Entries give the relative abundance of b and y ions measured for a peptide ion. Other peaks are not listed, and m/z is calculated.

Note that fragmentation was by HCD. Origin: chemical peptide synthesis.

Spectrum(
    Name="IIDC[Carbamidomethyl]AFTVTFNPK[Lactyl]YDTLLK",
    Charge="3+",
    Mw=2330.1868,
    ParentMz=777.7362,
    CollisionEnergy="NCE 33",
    peaks=[
    (1411.747, 10, "y11+"),
    (1310.699, 7, "y10+"),
    (1163.631, 20, "y9+"),
    (1049.588, 100, "y8+"),
    (952.535, 10, "y7+"),
    (752.419, 37, "y6+"),
    (589.356, 11, "y5+"),
    (582.319, 4, "y9++"),
    (525.297, 50, "y8++"),
    (474.329, 16, "y4+"),
    (342.202, 8, "b3+"),
    (260.197, 16, "y2+"),
    (227.175, 11, "b2+"),
    (187.144, 6, "y3++"),
    (147.113, 24, "y1+")
]
)

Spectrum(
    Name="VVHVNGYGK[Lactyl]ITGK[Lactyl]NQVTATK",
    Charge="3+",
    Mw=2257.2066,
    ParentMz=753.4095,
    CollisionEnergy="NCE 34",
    peaks=[
    (1240.668, 5, "b11+"),
    (1232.684, 23, "y11+"),
    (1139.621, 26, "b10+"),
    (1119.600, 100, "y10+"),
    (1026.537, 92, "b9+"),
    (1018.553, 68, "y9+"),
    (961.531, 26, "y8+"),
    (826.421, 35, "b8+"),
    (769.399, 25, "b7+"),
    (761.415, 66, "y7+"),
    (745.415, 33, "y13++"),
    (647.372, 17, "y6+"),
    (620.838, 7, "b11++"),
    (606.336, 13, "b6+"),
    (560.304, 13, "y10++"),
    (549.314, 21, "b5+"),
    (519.314, 28, "y5+"),
    (513.772, 10, "b9++"),
    (481.269, 6, "y8++"),
    (435.271, 26, "b4+"),
    (420.245, 70, "y4+"),
    (336.203, 56, "b3+"),
    (319.198, 27, "y3+"),
    (248.160, 29, "y2+"),
    (147.113, 42, "y1+")
]
)

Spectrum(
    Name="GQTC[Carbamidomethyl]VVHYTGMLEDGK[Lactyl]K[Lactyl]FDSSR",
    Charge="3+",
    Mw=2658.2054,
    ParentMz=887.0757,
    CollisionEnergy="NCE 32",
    peaks=[
    (1648.709, 1, "b15+"),
    (1613.748, 3, "y13+"),
    (1425.686, 7, "y11+"),
    (1312.602, 23, "y10+"),
    (1183.559, 63, "y9+"),
    (1103.494, 20, "b10+"),
    (1068.532, 88, "y8+"),
    (1057.497, 1, "y17++"),
    (1011.511, 16, "y7+"),
    (1007.962, 8, "y16++"),
    (939.433, 2, "y15++"),
    (811.394, 100, "y6+"),
    (782.361, 2, "b7+"),
    (738.834, 5, "b13++"),
    (713.346, 7, "y11++"),
    (645.302, 5, "b6+"),
    (617.771, 1, "b11++"),
    (611.278, 82, "y5+"),
    (592.283, 13, "y9++"),
    (546.234, 2, "b5+"),
    (534.770, 11, "y8++"),
    (473.216, 3, "b8++"),
    (464.210, 54, "y4+"),
    (406.201, 11, "y6++"),
    (349.183, 57, "y3+"),
    (287.135, 12, "b3+"),
    (262.151, 26, "y2+"),
    (186.087, 46, "b2+"),
    (175.119, 48, "y1+"),
    (175.095, 1, "y3++")
]
)

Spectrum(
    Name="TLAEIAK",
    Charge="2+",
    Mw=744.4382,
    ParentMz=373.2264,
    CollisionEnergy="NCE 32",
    peaks=[
    (644.398, 15, "y6+"),
    (531.314, 100, "y5+"),
    (528.303, 1, "b5+"),
    (460.277, 8, "y4+"),
    (415.219, 3, "b4+"),
    (331.234, 15, "y3+"),
    (322.703, 3, "y6++"),
    (286.176, 6, "b3+"),
    (218.150, 20, "y2+"),
    (215.139, 26, "b2+"),
    (147.113, 17, "y1+")
]
)